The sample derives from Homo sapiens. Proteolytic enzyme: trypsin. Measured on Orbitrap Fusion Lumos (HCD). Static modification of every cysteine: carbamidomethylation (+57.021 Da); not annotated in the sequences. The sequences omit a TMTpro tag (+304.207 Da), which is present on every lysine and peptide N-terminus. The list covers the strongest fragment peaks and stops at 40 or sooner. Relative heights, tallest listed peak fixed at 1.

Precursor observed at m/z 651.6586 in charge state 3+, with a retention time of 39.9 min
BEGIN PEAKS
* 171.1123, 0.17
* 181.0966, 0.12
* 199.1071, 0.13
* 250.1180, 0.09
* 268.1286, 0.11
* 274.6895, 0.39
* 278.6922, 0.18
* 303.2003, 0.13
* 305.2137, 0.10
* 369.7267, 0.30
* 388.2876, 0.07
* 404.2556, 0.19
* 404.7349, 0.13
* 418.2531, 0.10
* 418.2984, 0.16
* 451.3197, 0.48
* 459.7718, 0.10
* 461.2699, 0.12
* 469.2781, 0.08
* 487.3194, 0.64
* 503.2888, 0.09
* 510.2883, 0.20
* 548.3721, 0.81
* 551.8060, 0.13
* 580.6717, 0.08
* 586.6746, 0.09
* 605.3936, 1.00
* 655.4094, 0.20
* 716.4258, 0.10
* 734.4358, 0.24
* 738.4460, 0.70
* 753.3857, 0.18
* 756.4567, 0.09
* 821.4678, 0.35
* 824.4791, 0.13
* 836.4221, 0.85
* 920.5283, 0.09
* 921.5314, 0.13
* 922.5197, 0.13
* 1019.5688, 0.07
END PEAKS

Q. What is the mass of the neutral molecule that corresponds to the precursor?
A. The calculation (m/z − 1.00728) × 3 returns 1951.954 Da.

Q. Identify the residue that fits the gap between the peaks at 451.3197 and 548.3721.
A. The gap amounts to 97.0524; the matching residue is proline (P) at residue mass 97.0528.

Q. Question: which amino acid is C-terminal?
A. Lysine, K.

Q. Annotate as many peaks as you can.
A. internal PT-CO at 171.1123 | internal PT-H2O at 181.0966 | internal PT at 199.1071 | y2++ at 274.6895 | y3++ at 303.2003 | intact tag at 305.2137 | b1 at 418.2984 | y1 at 451.3197 | b2-H3PO4 at 487.3194 | y7++ at 510.2883 | y2 at 548.3721 | y8-H3PO4++ at 551.8060 | y3 at 605.3936 | b4-H3PO4 at 655.4094 | y4-H2O at 716.4258 | y4 at 734.4358 | b4 at 753.3857 | y5 at 821.4678 | b5-H3PO4 at 836.4221 | y6 at 922.5197 | y7 at 1019.5688

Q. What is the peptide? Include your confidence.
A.
- LS[+79.9663]PAT[+79.9663]PTSEGPK	99%

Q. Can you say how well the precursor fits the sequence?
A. Using the theoretical m/z of 651.6591, one obtains an error of -0.7 ppm.